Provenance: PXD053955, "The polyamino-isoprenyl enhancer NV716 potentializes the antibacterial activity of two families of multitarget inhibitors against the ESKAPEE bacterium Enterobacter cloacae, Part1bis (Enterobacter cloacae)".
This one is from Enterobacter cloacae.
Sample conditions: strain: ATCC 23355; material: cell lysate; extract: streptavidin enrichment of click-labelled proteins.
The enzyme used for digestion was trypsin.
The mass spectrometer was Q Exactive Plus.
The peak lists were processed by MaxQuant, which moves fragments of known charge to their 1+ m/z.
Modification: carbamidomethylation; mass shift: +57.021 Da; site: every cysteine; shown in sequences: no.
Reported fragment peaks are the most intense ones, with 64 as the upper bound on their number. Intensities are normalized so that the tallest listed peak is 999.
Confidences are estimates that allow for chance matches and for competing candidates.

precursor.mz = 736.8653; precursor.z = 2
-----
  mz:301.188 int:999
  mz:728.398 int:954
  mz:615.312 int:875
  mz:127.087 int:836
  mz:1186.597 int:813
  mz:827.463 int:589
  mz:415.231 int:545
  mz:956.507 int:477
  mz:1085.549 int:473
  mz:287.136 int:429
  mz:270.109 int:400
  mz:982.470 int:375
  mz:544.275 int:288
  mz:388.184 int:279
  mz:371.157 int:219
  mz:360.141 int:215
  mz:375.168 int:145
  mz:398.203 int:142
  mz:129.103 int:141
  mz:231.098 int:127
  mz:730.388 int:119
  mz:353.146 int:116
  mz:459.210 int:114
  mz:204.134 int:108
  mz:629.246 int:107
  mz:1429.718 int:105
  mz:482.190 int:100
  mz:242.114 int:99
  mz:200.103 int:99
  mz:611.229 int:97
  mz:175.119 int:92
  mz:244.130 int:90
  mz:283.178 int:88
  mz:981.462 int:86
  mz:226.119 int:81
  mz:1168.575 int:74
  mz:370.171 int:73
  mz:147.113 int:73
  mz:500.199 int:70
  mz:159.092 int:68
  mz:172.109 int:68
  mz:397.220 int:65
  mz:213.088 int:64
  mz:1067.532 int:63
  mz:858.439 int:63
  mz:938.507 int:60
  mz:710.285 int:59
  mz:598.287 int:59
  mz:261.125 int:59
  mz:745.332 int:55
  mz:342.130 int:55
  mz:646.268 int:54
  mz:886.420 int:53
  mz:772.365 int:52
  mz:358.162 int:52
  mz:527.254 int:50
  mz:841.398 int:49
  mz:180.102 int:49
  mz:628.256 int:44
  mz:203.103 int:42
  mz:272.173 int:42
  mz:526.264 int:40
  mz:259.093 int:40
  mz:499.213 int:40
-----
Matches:
- DK(+43.01)TEEVIAENPGK | fairly high, 90%
Modified residues: carbamylation on K2 | Molecular formula: C61H101N17O25 | Bond coverage: 11 of 12
Identified fragments: {"y3": 301.188, "y7": 728.398, "y6": 615.312, "y11": 1186.597, "y8": 827.463, "y4": 415.231, "y9": 956.507, "y10": 1085.549, "b2": 287.136, "b2-NH3": 270.109, "y5": 544.275, "b3": 388.184, "b3-NH3": 371.157, "int(TEE)": 360.141, "y4-NH3": 398.203, "y1-H2O": 129.103, "int(TE)": 231.098, "int(TEEV)": 459.210, "y2": 204.134, "b5-NH3": 629.246, "y3-H2O": 283.178, "b3-H2O": 370.171, "y1": 147.113, "b4-NH3": 500.199, "y4-H2O": 397.220, "int(TE-H2O)": 213.088, "y10-H2O": 1067.532, "y6-NH3": 598.287, "b6": 745.332, "int(TEE-H2O)": 342.130, "b5": 646.268, "int(EEV)": 358.162, "b7-NH3": 841.398, "b5-H2O": 628.256, "int(TE-CO)": 203.103, "y5-H2O": 526.264, "int(EE)": 259.093, "b4-H2O": 499.213}